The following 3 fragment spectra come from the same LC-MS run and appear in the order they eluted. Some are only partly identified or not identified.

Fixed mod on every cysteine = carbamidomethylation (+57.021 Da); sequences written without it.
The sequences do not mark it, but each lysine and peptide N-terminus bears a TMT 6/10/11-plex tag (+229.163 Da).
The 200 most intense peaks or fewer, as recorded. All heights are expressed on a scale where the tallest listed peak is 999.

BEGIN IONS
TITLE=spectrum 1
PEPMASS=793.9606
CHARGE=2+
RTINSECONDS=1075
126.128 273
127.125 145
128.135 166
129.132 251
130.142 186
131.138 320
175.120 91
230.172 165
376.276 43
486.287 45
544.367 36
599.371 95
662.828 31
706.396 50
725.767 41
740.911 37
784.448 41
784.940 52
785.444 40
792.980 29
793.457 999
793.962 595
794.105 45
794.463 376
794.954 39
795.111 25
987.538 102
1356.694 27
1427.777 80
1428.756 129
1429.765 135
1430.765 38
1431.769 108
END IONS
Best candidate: unassigned

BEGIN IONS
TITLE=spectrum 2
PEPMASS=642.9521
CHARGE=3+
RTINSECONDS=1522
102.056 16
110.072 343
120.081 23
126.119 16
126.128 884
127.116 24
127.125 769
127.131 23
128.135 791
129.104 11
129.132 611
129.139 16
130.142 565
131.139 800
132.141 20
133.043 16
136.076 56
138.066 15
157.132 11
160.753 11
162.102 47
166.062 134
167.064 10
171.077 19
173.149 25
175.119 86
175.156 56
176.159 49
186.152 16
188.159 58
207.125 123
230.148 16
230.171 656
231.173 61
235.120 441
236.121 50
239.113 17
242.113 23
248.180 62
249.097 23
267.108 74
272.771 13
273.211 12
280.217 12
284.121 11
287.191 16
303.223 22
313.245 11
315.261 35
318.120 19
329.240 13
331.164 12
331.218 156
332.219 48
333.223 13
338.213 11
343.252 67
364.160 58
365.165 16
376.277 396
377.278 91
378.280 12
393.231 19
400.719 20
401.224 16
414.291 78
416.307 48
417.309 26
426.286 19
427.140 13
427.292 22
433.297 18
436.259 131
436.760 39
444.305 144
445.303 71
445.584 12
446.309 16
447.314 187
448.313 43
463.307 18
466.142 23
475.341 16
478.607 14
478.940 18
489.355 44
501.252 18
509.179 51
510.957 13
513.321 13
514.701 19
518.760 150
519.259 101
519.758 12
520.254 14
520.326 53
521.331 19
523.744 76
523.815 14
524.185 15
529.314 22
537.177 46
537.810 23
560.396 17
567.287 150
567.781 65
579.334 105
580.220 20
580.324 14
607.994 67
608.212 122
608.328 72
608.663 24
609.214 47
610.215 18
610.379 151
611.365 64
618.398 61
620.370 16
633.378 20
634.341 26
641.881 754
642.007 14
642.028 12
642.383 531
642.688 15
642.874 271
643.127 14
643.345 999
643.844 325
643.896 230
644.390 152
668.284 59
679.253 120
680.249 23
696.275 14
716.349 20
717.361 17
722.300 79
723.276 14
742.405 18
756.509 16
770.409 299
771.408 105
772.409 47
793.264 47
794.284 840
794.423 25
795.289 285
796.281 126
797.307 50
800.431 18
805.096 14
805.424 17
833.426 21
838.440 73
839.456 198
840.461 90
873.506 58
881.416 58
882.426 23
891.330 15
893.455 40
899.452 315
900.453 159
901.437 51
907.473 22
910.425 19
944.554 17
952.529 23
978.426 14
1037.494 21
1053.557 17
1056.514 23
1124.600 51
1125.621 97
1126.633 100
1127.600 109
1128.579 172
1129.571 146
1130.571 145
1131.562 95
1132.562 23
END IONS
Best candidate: unassigned

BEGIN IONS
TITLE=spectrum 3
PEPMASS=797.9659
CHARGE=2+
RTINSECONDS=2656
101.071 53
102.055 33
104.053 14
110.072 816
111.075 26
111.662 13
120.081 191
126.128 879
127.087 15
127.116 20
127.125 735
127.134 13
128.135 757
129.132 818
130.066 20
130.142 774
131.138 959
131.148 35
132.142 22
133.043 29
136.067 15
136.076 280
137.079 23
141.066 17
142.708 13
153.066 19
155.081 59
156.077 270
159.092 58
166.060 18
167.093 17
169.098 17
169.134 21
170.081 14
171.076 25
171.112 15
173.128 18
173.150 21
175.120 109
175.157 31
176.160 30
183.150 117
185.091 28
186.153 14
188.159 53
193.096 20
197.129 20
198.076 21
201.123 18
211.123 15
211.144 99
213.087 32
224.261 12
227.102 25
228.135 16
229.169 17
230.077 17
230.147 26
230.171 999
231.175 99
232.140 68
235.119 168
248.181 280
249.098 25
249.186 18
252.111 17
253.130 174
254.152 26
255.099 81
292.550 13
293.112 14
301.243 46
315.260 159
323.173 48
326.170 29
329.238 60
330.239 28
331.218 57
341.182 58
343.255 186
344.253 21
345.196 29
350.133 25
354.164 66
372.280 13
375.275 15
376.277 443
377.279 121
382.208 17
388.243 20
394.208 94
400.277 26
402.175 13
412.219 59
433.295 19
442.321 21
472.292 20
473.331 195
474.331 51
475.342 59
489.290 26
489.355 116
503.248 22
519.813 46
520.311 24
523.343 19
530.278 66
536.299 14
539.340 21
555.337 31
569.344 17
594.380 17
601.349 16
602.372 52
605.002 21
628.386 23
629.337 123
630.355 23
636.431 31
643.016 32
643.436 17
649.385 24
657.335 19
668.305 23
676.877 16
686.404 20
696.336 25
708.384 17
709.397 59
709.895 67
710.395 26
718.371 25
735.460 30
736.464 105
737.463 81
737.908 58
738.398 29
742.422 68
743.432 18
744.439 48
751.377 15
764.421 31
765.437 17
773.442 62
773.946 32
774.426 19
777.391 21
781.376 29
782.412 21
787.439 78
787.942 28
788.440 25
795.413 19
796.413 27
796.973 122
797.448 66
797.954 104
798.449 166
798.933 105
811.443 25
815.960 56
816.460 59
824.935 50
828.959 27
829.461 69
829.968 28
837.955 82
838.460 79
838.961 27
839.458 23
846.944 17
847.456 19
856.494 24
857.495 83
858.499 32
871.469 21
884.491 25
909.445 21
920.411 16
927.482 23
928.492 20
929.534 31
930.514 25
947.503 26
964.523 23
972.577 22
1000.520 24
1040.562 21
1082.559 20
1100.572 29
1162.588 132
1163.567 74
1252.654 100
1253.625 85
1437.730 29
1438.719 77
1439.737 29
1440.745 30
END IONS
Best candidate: unassigned

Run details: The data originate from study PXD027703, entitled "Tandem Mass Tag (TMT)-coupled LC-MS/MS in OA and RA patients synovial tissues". The specimen is from Homo sapiens. The sample: run type: fraction series; material: synovial tissue; mixed groups: rheumatoid arthritis pools and osteoarthritis pools; extract: high pH reversed-phase peptide fraction. Protease: trypsin. Acquired on Q Exactive with HCD.